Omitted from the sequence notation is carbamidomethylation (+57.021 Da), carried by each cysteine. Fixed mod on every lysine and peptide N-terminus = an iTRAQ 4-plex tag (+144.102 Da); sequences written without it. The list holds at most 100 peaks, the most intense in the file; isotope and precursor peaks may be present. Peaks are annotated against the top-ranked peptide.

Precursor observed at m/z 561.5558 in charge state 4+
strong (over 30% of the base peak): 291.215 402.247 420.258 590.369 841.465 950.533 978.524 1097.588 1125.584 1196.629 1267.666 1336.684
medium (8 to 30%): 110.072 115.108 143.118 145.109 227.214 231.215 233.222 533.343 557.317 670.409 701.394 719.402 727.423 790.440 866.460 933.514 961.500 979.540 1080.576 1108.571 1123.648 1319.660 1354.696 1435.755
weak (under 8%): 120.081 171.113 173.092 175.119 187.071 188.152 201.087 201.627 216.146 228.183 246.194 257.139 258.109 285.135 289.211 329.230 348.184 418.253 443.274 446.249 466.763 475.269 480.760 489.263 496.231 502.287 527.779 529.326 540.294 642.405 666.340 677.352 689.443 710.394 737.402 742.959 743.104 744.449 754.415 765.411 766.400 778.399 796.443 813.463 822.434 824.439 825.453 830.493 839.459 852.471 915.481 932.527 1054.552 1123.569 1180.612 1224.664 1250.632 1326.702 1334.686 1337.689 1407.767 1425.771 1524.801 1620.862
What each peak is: y1 +K = 291.215; y2 +E = 420.258; y3 +L = 533.343; y4 +G = 590.369; y5 +E = 719.402; y6 +A = 790.440; b1 +A = 216.146; b2 +L = 329.230; b3 +N = 443.274; b4 +N = 557.317; b6 +LG = 727.423; b7 +N = 841.465; b8 +H = 978.524; b9 +F = 1125.584; b10 +A = 1196.629; b11 +A = 1267.666; b12 +S = 1354.696; b14 +VA = 1524.801; y2-18 = 402.247; y2-18^2 = 201.627; y5-18 = 701.394; y14-18^2 = 778.399; b4-17 = 540.294; b6-17 = 710.394; b7-17 = 824.439; b8-17 = 961.500; b8-18^2 = 480.760; b9-17 = 1108.571; b11-17 = 1250.632; b12-18 = 1336.684; b13-18 = 1435.755; a1 = 188.152; a4 = 529.326; a8 = 950.533; a12 = 1326.702; internal LG-28 = 143.118; internal LG = 171.113; internal AE-28 = 173.092; internal EG = 187.071; internal AE = 201.087; internal HF-28 = 257.139; internal AEG = 258.109; internal HF = 285.135; imm. H = 110.072; imm. F = 120.081; intact tag = 145.109; tag reporter = 115.108; b12-18 iso1 = 1337.689
Ranked matches:
1. ALNNLGNHFAASVAEGLEK: 0.99
Chemical formula: C93[13C]6H159N27[15N]2O30 | Monoisotopic mass: 2242.1950 Da | Share of listed intensity explained: 75% | Bonds covered: 17 of 18 | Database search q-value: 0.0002 | From protein: Glycine--tRNA ligase beta subunit (glyS, Q5F4Y7) | Residues: 19-37 | Neutral mass: 2242.194 Da | Order not shown by the fragments: L5-G6

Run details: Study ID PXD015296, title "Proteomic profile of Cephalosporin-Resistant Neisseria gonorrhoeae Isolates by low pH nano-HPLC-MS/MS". Species of origin: Neisseria gonorrhoeae. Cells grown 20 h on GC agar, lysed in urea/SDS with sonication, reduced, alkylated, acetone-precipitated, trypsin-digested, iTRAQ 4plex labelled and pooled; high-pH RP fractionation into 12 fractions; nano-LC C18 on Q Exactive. Sample conditions: material: cells; medium: GC agar; time: 20 h growth; extract: whole-cell lysate, tryptic peptides; itraq channels: reference strain ATCC 49226 (114) and three cephalosporin-resistant clinical isolates (115, 116, 117). Peptides were generated by digestion with trypsin. Spectra were acquired on Q Exactive.